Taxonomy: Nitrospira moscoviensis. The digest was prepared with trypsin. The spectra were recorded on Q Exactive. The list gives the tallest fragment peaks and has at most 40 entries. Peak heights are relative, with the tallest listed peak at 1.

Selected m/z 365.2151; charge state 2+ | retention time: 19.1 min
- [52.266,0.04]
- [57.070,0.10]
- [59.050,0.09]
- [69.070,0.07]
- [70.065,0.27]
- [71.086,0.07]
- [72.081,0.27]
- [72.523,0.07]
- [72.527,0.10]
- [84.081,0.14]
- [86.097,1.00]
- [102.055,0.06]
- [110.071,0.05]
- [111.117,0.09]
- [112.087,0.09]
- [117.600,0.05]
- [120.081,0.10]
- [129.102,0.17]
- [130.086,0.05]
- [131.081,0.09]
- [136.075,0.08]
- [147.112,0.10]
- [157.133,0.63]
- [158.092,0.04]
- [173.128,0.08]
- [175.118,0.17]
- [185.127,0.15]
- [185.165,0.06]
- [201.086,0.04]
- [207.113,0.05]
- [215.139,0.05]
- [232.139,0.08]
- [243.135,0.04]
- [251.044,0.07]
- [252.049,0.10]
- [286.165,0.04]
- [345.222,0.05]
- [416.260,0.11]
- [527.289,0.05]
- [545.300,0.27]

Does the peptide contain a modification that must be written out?
No modifications to list.

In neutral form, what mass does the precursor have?
It comes to 728.416 Da, via (m/z − 1.00728) × 2.

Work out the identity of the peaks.
86.097 is Imm-L/I, 102.055 is Imm-E, 112.087 is Imm-R-NH3, 157.133 is a2, 158.092 is y1-NH3, 175.118 is y1, 185.127 is b2, 201.086 is EA internal, 215.139 is IE-CO internal, 232.139 is y2, 243.135 is IE internal, 345.222 is y3, 416.260 is y4, 527.289 is y5-H2O, 545.300 is y5

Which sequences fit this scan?
AIEALGR (prob. 0.95)

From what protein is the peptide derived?
3-oxoacyl-[acyl-carrier-protein] reductase (fabG, A0A0K2G836), residues 48 to 54.

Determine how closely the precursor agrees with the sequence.
The error is -3.3 ppm, given a calculated m/z of 365.2163.

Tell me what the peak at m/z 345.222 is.
The ion y3 gives the peak at m/z 345.222; it corresponds to the last 3 residues (LGR), charge 1+.

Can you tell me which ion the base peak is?
The peak at m/z 86.097 belongs to Imm-L/I, i.e. the immonium ion of leucine or isoleucine.